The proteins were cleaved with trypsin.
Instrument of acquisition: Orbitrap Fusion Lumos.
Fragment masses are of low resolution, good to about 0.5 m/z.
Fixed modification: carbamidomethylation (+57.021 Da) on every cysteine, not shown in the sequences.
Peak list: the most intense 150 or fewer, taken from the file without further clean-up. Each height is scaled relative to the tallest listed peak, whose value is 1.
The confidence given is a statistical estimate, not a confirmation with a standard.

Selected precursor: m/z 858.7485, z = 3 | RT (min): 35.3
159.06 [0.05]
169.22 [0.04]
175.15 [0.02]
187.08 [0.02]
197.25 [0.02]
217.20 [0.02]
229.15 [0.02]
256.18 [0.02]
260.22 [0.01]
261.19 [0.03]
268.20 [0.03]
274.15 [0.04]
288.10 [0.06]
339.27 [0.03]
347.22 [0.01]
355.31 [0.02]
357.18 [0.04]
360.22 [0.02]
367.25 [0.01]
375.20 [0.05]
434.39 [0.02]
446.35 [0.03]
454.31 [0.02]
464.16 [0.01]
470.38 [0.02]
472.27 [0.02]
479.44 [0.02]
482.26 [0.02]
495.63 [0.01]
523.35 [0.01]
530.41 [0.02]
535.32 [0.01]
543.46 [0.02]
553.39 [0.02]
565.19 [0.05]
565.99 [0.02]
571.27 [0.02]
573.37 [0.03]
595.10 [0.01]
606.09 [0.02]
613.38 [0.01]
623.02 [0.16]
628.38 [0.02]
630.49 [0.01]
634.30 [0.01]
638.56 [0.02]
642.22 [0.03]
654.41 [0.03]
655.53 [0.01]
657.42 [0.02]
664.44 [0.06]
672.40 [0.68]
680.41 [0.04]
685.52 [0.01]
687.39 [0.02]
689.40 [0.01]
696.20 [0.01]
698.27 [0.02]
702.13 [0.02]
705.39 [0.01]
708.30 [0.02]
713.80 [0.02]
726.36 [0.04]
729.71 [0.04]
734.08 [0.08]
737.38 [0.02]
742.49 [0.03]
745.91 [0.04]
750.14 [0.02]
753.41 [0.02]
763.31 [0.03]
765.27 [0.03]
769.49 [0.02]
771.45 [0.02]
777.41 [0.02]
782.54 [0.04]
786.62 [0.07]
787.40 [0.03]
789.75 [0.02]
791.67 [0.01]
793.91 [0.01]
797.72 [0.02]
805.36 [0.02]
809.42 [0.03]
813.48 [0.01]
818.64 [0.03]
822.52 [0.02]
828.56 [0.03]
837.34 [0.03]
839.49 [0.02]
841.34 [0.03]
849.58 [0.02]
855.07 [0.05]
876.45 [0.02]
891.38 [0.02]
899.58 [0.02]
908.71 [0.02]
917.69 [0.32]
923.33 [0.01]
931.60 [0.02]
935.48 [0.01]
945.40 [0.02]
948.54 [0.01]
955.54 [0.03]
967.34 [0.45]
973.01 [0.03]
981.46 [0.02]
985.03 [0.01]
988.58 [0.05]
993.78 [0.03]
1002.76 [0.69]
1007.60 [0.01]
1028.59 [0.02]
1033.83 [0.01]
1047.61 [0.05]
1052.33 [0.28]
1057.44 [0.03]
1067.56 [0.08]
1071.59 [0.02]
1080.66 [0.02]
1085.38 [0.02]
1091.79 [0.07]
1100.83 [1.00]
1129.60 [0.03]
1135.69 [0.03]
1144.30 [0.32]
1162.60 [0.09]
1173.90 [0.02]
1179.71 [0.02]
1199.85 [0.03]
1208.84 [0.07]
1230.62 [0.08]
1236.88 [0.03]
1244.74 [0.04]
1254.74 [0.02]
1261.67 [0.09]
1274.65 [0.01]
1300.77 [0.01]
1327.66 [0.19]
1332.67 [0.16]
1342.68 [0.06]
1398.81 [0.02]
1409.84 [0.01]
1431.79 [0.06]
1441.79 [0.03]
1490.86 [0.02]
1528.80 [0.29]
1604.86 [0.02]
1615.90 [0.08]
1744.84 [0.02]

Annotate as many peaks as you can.
b2 159.06, y1 175.15, y2-NH3 229.15, b3 288.10, b4-H2O 357.18, b4 375.20, y4 446.35, b5 472.27, y11²⁺ 623.02, b7 642.22, y6-H2O 654.41, y6-H2O M+1 655.53, y6 672.40, y12²⁺ 680.41, y14²⁺ 786.62, y16²⁺ 917.69, y9-H2O 955.54, y17²⁺ 967.34, y18²⁺ 1002.76, y19²⁺ 1052.33, y20²⁺ 1100.83, y10 1129.60, y21²⁺ 1144.30, y22²⁺ 1208.84, y11 1244.74

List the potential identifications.
TGESPVAVDFLVDDRDADPETVAR
Estimated confidence: firm, 99%

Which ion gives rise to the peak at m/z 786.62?
The identity of the m/z 786.62 peak is y14²⁺: the last 14 residues (LVDDRDADPETVAR), charge 2+.

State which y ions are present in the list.
y1, y4, y6, y10, y11, y12, y14, y16, y17, y18, y19, y20, y21 and y22.

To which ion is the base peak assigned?
The signal at m/z 1100.83 is annotated y20²⁺: the last 20 residues (PVAVDFLVDDRDADPETVAR), charge 2+.